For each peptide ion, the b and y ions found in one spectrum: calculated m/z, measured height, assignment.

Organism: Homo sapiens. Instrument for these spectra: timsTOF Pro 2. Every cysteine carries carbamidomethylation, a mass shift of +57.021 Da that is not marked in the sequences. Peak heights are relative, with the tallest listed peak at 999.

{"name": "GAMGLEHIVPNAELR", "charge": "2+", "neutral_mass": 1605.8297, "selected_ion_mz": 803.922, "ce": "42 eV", "peak_mz": [488.283, 602.326, 696.313, 699.378, 798.447, 809.397, 908.466, 911.531, 1048.590, 1177.632, 1190.599, 1319.641, 1347.738], "rel_int": [598, 401, 344, 756, 480, 999, 497, 773, 310, 463, 491, 474, 485], "ion": ["y4", "y5", "b7", "y6", "y7", "b8", "b9", "y8", "y9", "y10", "b12", "b13", "y12"]}

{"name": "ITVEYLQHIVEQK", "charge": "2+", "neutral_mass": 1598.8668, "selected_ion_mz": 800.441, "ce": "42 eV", "peak_mz": [404.214, 503.282, 606.313, 616.366, 753.425, 881.484, 984.515, 994.568, 1097.599, 1157.631, 1196.667, 1286.674, 1385.742, 1453.769], "rel_int": [679, 690, 410, 421, 600, 819, 494, 746, 129, 999, 247, 303, 286, 544], "ion": ["y3", "y4", "b5", "y5", "y6", "y7", "b8", "y8", "b9", "y9", "b10", "y10", "y11", "b12"]}

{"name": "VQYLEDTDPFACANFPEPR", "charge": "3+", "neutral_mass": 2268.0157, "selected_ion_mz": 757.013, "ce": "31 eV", "peak_mz": [272.172, 391.198, 498.267, 504.282, 531.245, 633.324, 645.336, 653.306, 759.378, 830.416, 849.399, 964.426, 990.446, 1021.452, 1061.479, 1061.483, 1279.584], "rel_int": [380, 492, 628, 286, 450, 314, 615, 361, 150, 441, 999, 380, 591, 178, 141, 272, 131], "ion": ["y2", "b3", "y4", "b4", "y9^2", "b5", "y5", "y11^2", "y6", "y7", "b7", "b8", "y8", "y17^2", "b9", "y9", "b11"]}

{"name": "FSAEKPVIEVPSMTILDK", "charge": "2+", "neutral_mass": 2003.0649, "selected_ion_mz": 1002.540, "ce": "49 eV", "peak_mz": [375.224, 435.187, 488.308, 563.282, 589.356, 660.335, 759.404, 807.428, 872.488, 904.481, 1001.530, 1003.549, 1100.599, 1132.592, 1245.676, 1344.744, 1441.797], "rel_int": [999, 884, 518, 604, 589, 604, 194, 589, 532, 496, 546, 834, 783, 582, 489, 316, 251], "ion": ["y3", "b4", "y4", "b5", "y5", "b6", "b7", "y7", "b8", "y8", "b9", "y9", "b10", "y10", "y11", "y12", "y13"]}

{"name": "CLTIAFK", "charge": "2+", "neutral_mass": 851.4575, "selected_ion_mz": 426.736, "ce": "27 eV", "peak_mz": [274.122, 294.181, 365.218, 375.170, 579.350, 692.434], "rel_int": [784, 502, 999, 885, 658, 539], "ion": ["b2", "y2", "y3", "b3", "y5", "y6"]}

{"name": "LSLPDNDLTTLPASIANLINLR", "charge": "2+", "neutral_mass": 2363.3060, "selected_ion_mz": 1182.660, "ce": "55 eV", "peak_mz": [742.457, 868.441, 926.578, 1013.610, 1181.700, 1183.620], "rel_int": [776, 670, 697, 986, 289, 999], "ion": ["y6", "b8", "y8", "y9", "y11", "b11"]}

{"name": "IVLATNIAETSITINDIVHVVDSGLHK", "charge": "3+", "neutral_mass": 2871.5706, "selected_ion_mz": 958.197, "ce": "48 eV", "peak_mz": [213.160, 284.172, 326.244, 397.256, 397.281, 496.270, 498.329, 541.309, 545.804, 612.372, 656.336, 716.881, 725.456, 755.405, 773.423, 796.493, 823.947, 854.473, 880.489, 924.005, 925.535, 974.529, 991.532, 1026.583, 1039.050, 1074.568, 1090.600, 1131.110, 1188.132, 1238.656, 1238.668, 1274.174, 1318.711, 1330.716, 1545.838, 1646.886], "rel_int": [626, 229, 225, 307, 229, 463, 270, 999, 622, 389, 479, 708, 401, 262, 413, 315, 86, 192, 295, 532, 184, 356, 393, 266, 393, 352, 213, 323, 610, 393, 413, 180, 221, 45, 197, 74], "ion": ["b2", "y2", "b3", "y3", "b4", "y9^2", "b5", "y5", "y10^2", "b6", "y6", "y13^2", "b7", "y7", "y14^2", "b8", "y15^2", "y8", "y16^2", "y17^2", "b9", "y18^2", "y9", "b10", "y19^2", "y20^2", "y10", "y21^2", "y22^2", "y23^2", "b24^2", "y24^2", "y12", "y25^2", "y14", "y15"]}

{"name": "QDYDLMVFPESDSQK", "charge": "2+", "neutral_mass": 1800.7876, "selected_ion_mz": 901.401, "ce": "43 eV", "peak_mz": [362.203, 407.156, 477.230, 522.183, 564.262, 635.267, 693.305, 766.308, 790.358, 865.376, 937.426, 1012.444, 1036.495, 1167.535, 1280.619, 1395.646, 1558.709], "rel_int": [460, 695, 311, 337, 358, 467, 235, 185, 865, 315, 999, 69, 214, 275, 145, 185, 177], "ion": ["y3", "b3", "y4", "b4", "y5", "b5", "y6", "b6", "y7", "b7", "y8", "b8", "y9", "y10", "y11", "y12", "y13"]}

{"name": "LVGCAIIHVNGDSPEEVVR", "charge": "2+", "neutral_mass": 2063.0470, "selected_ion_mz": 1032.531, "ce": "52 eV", "peak_mz": [501.249, 614.333, 727.417, 815.426, 864.476, 987.474, 1101.517, 1337.644], "rel_int": [999, 532, 570, 868, 663, 812, 784, 224], "ion": ["b5", "b6", "b7", "y7", "b8", "y9", "y10", "y12"]}

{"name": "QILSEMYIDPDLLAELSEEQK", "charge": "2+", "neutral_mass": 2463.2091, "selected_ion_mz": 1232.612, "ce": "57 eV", "peak_mz": [242.150, 355.234, 404.214, 533.257, 571.309, 620.289, 702.349, 733.373, 862.415, 865.412, 933.452, 978.496, 1046.536, 1093.523, 1159.620, 1371.700, 1418.687, 1486.727], "rel_int": [373, 349, 459, 411, 497, 999, 640, 387, 277, 220, 311, 574, 253, 445, 421, 220, 172, 105], "ion": ["b2", "b3", "y3", "y4", "b5", "y5", "b6", "y6", "y7", "b7", "y8", "b8", "y9", "b9", "y10", "y12", "b12", "y13"]}

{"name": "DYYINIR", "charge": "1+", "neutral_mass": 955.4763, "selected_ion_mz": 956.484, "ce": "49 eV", "peak_mz": [288.203, 442.161, 515.330, 555.245, 678.393, 782.372, 841.457], "rel_int": [999, 858, 877, 933, 330, 226, 565], "ion": ["y2", "b3", "y4", "b4", "y5", "b6", "y6"]}